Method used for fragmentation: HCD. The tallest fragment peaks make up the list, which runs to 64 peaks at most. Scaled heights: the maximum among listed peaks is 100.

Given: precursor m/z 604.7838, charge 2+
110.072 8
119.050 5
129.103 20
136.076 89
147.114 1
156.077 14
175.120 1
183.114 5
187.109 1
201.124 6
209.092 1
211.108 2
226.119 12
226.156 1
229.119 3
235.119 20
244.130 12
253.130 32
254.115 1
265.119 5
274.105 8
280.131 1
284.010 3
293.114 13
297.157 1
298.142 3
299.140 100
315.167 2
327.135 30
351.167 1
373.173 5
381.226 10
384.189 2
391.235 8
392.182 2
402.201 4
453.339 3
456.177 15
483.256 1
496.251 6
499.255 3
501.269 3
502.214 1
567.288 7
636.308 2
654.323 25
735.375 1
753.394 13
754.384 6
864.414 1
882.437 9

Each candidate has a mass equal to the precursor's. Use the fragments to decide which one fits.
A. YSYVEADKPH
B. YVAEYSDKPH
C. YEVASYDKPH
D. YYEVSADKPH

Choice D (YYEVSADKPH). How many b and y ions does each candidate match? 5 for A, 4 for B, 6 for C and 10 for D.

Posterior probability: 99%
Ions assigned: H immonium (110.072); Y immonium (136.076); y(1) (156.077); int VS (187.109); int EV-28 (201.124); int EV-18 (211.108); int KP (226.156); int EV (229.119); y(2)-18 (235.119); int DK (244.130); y(2) (253.130); int YE-28 (265.119); int SAD (274.105); int YE (293.114); a(2) (299.140); int ADK (315.167); b(2) (327.135); int VSAD (373.173); y(3) (381.226); int YEV (392.182); int SADK (402.201); b(3) (456.177); y(4) (496.251); y(5) (567.288); y(6)-18 (636.308); y(6) (654.323); y(7)-18 (735.375); y(7) (753.394); y(8)-18 (864.414); y(8) (882.437)